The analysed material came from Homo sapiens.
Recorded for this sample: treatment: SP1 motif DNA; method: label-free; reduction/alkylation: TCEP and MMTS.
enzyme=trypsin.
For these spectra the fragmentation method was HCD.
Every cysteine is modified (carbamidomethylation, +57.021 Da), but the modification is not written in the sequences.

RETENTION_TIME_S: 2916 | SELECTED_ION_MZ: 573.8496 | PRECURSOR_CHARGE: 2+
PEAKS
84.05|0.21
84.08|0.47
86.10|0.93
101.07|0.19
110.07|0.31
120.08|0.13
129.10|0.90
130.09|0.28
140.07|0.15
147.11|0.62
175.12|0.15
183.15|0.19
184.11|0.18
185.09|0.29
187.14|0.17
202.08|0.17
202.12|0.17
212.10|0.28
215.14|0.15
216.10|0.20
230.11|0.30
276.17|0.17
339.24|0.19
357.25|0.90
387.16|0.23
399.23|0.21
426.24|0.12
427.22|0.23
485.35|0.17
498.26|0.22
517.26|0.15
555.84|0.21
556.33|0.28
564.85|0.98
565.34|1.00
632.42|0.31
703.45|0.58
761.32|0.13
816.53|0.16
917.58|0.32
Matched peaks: 84.05 immonium Q-NH3; 84.08 immonium K-NH3; 86.10 immonium L/I; 101.07 a1; 120.08 immonium F; 129.10 y1-H2O; 130.09 y1-NH3; 147.11 y1; 187.14 internal-TL-CO; 202.12 a2; 212.10 b2-H2O; 215.14 internal-TL; 230.11 b2; 276.17 internal-FK; 339.24 y3-H2O; 357.25 y3; 426.24 b4-H2O; 427.22 b4-NH3; 485.35 y4; 498.26 b5-NH3; 564.85 prec-H2O^2; 565.34 prec-NH3^2; 632.42 y5; 703.45 y6; 816.53 y7; 917.58 y8
Peptide candidates:
1. QTTLAFKPIK (prob. 99%)
PTMs: none; Formula: C54H91N13O14; Cleavages seen: 7 of 9; Protein's organism: Homo sapiens; Order not shown by the fragments: Q1-T2, P8-I9